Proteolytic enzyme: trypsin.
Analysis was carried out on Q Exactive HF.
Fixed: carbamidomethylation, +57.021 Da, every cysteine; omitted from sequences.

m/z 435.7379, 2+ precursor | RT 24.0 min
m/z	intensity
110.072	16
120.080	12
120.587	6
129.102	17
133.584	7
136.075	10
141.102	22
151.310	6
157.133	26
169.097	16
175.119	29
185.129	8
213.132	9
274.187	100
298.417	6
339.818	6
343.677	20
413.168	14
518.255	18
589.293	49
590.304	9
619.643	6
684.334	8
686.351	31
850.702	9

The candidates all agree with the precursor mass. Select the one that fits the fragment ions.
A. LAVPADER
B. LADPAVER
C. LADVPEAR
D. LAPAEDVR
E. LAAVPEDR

Best fit: D
b and y ion matches: 4 for A, 4 for B, 4 for C, 7 for D and 4 for E.

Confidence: near certain
Identified fragments: y1 at 175.119 | y2 at 274.187 | y4 at 518.255 | y5 at 589.293 | y6 at 686.351 | y6^2+ at 343.677 | b2 at 185.129 | a2 at 157.133 | int. AP-CO at 141.102 | int. AP at 169.097 | int. PAED at 413.168